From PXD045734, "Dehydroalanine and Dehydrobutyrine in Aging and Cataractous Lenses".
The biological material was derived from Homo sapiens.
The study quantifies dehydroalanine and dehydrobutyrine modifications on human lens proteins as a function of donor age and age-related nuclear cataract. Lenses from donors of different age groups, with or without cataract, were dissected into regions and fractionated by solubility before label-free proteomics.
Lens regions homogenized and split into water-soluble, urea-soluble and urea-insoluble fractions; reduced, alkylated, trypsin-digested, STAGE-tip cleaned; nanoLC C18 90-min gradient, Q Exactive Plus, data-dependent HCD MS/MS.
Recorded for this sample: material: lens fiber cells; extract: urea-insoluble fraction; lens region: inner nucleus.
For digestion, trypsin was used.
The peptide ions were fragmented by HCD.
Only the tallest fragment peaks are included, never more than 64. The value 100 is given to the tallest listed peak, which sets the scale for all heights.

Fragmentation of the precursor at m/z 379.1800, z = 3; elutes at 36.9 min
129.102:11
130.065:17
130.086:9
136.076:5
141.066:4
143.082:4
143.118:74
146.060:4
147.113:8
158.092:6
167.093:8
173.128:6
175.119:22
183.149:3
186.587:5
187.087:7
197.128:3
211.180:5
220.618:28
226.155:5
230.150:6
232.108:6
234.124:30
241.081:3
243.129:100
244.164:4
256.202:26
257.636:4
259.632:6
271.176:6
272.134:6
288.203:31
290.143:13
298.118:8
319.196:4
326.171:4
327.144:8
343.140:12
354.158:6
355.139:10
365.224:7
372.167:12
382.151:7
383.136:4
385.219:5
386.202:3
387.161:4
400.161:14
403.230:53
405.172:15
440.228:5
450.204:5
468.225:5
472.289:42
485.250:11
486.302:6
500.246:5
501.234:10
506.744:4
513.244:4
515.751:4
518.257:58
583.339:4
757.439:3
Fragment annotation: 158.092 (y(1)-NH3+); 175.119 (y(1)+); 259.632 (y(4)++); 272.134 (y(2)-H2O+); 290.143 (y(2)+); 385.219 (y(3)-H2O+); 386.202 (y(3)-NH3+); 403.230 (y(3)+); 500.246 (y(4)-H2O+); 501.234 (y(4)-NH3+); 518.257 (y(4)+)
ID: WTC(cam)IGDLN(deam)R, probability 0.98
Modified residues: carbamidomethylation on C3 and deamidation on N8
Elemental formula: C48H74N14O16S
Theoretical neutral mass: 1134.5128 Da
Cleavages seen: 4 of 8
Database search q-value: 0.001
Taxon: Homo sapiens